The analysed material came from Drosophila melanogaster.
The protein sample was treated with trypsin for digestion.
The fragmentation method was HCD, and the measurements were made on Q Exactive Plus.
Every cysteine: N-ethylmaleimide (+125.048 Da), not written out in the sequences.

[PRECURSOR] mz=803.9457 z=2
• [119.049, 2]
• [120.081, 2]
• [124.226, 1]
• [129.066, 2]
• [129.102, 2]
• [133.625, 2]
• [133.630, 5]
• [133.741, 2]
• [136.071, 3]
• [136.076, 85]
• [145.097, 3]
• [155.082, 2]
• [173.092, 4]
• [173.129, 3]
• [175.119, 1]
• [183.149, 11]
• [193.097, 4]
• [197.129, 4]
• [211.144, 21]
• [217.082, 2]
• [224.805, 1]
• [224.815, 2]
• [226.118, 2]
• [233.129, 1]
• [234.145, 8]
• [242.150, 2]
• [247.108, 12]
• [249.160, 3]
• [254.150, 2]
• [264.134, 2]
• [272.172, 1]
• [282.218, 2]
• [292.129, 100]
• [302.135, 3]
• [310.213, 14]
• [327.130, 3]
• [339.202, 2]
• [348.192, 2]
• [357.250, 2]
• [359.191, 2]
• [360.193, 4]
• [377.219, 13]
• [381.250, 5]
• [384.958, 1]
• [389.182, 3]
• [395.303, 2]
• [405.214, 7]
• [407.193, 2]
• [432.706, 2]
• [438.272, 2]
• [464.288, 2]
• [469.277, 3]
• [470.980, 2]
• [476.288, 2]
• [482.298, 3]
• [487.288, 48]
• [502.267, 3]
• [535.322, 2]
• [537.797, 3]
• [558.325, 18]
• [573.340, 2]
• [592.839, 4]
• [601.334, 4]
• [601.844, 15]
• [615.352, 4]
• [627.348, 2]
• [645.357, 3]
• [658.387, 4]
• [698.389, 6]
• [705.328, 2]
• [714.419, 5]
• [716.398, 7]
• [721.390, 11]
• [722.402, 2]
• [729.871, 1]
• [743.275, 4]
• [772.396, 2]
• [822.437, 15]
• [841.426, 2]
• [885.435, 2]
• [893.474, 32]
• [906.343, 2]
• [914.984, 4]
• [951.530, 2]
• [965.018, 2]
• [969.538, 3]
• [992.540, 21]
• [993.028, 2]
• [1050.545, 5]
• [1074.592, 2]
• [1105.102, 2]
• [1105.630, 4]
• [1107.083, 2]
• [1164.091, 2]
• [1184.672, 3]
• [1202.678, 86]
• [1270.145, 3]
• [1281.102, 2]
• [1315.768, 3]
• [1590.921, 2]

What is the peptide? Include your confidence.
GAYLPLVATYAPGVSK, probability 99%

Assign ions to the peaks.
129.066	b2
129.102	y1-H2O
136.076	Y immonium
145.097	int(AT-CO)
155.082	int(PG)
173.092	int(AT)
183.149	int(LP-CO)
211.144	int(LP)
226.118	int(APG)
234.145	y2
254.150	int(PGV)
264.134	a3
292.129	b3
310.213	int(PLV)
348.192	int(AYL)
377.219	a4
381.250	int(PLVA)
389.182	int(YAPG)
405.214	b4
407.193	int(ATYA)
469.277	y5-H2O
482.298	int(PLVAT)
487.288	y5
502.267	b5
558.325	y6
592.839	y12-H2O^2
601.844	y12^2
615.352	b6
645.357	int(PLVATY)
658.387	y13^2
714.419	b7
721.390	y7
822.437	y8
893.474	y9
992.540	y10
1105.630	y11
1184.672	y12-H2O
1202.678	y12
1315.768	y13